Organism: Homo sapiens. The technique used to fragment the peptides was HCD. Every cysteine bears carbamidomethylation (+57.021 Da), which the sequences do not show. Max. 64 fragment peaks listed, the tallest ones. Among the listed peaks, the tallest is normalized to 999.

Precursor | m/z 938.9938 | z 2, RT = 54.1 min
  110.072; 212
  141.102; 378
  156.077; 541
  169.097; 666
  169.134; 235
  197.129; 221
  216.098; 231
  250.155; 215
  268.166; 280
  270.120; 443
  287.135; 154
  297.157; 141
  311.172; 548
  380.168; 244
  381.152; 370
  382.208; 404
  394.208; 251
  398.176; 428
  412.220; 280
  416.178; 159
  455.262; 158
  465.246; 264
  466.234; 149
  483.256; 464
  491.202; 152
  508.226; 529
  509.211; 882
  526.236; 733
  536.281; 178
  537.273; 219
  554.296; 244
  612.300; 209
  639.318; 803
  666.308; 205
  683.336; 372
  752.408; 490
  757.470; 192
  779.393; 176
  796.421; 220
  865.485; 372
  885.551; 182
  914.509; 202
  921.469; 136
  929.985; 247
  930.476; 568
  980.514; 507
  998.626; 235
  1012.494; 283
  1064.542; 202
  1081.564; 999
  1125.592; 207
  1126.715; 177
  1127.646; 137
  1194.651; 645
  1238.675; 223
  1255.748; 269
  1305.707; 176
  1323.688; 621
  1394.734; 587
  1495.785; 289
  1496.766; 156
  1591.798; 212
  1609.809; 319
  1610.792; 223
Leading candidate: APVNTAELTDLLIQQNH (confidence 99%)
Precursor mass error: +2.1 ppm
Explained intensity: 88%
Backbone bonds with an ion: 15 of 16
Protein match: BRCA2 and CDKN1A-interacting protein (BCCIP, Q9P287)
Position in protein: 85-101
Species: Homo sapiens
Annotated peaks: H immonium 110.07, a2 141.10, y1 156.08, b2 169.10, int PV-CO 169.13, int PV 197.13, int NT 216.10, b3-H2O 250.16, b3 268.17, y2 270.12, int NTA 287.14, int PVN 311.17, y3-H2O 380.17, y3-NH3 381.15, b4 382.21, y3 398.18, int PVNT 412.22, int NTAE 416.18, a5 455.26, b5-H2O 465.25, b5-NH3 466.23, b5 483.26, y4-H2O 508.23, y4-NH3 509.21, y4 526.24, b6-H2O 536.28, b6-NH3 537.27, b6 554.30, int PVNTAE 612.30, y5 639.32, b7-NH3 666.31, b7 683.34, y6 752.41, b8-NH3 779.39, b8 796.42, y7 865.49, prec-H2O^2+ 929.99, prec-NH3^2+ 930.48, y8 980.51, b10 1012.49, y9-NH3 1064.54, y9 1081.56, b11 1125.59, y10 1194.65, b12 1238.68, y11 1323.69, y12 1394.73, y13 1495.79, y14-H2O 1591.80, y14 1609.81